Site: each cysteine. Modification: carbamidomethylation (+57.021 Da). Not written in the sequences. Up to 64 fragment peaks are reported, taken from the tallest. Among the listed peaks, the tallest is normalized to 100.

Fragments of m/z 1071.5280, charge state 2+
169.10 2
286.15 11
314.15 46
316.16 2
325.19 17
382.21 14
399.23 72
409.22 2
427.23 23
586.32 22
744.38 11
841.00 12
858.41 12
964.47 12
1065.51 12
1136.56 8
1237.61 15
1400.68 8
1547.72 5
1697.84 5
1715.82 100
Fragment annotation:
169.10 internal PA
286.15 a5+
314.15 b5+
316.16 internal PAF
399.23 a6+
409.22 b6-H2O+
427.23 b6+
586.32 y6+
744.38 y8+
858.41 y17++
964.47 y10+
1065.51 y11+
1136.56 y12+
1237.61 y13+
1400.68 y14+
1547.72 y15+
1697.84 y17-H2O+
1715.82 y17+
Top candidate: AGGAGIPAFYTATGYGTPVADGK
Reliability: strong
Alternatives: -
Calculated mass: 2141.0429 Da
Matched intensity: 90%
Bond coverage: 10 of 22
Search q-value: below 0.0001
Species: Pseudomonas putida
Observed mass: 2141.041 Da

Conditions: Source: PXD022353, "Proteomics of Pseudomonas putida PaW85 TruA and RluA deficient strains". Taxon: Pseudomonas putida KT2440. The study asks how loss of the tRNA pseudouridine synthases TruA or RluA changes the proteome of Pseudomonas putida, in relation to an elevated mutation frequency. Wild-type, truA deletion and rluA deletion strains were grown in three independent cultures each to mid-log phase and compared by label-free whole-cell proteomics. The sample: strain: PaW85 (KT2440 isogenic); material: whole cells; genotype: truA deletion; medium: M9 glucose + casamino acids; time: mid-log phase. Digested with trypsin. Which instrument? LTQ Orbitrap XL.